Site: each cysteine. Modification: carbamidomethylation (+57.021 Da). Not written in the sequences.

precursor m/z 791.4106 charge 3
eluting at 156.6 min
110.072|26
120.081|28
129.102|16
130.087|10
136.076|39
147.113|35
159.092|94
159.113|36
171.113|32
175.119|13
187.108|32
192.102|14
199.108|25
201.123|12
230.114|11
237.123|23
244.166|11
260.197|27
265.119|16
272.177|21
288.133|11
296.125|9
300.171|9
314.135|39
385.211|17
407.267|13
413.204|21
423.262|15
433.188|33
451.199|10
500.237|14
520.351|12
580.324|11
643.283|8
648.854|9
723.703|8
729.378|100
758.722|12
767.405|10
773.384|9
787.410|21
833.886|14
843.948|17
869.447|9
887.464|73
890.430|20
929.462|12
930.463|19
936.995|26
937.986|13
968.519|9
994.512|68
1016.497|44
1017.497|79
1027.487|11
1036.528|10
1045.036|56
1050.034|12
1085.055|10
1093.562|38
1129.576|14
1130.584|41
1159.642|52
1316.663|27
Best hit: VSPTDVSIYNHPDVQAELFIK, probability 0.99
Mods: none; Molecular formula: C108H166N26O34; Theoretical neutral mass: 2371.2060 Da; Intensity explained: 59%; Bond coverage: 13 of 20; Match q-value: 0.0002; Protein: Nucleoporin 210 (NUP210, A0A8V1A6M1); Location: 893-913; Precursor neutral mass: 2371.210 Da; Order not shown by the fragments: V1-S2, Y9-N10, P12-E17
What each peak is: 147.113: y1 +K | 260.197: y2 +I | 407.267: y3 +F | 520.351: y4 +L | 1159.642: y10 | 580.324: y10++ | 648.854: y11++ +H | 787.410: y13++ +YN | 843.948: y14++ +I | 887.464: y15++ +S | 936.995: y16++ +V | 994.512: y17++ +D | 1045.036: y18++ +T | 1093.562: y19++ +P | 729.378: y19+++ | 187.108: b2 +VS | 385.211: b4 +PT | 500.237: b5 +D | 129.102: y1-H2O | 130.087: y1-NH3 | 1036.528: y18-NH3++ | 1085.055: y19-NH3++ | 159.113: a2 | 171.113: internal PT-CO | 199.108: internal PT | 201.123: internal SI | 296.125: internal PTD-H2O | 314.135: internal PTD | 413.204: internal PTDV | 110.072: imm(H) | 120.081: imm(F) | 136.076: imm(Y)
Probably mixed in: YTWLSYEDVYIK [z=2] - 265.119: b2 | 423.262: y3 | 451.199: b3 | 929.462: y7 | 1016.497: y8 | 1129.576: y9

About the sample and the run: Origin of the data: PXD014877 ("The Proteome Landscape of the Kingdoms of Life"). Sample conditions: organism: Gallus gallus; fraction: high-pH fraction 7. Digestion was done with trypsin. Run on Q Exactive, fragmented with HCD.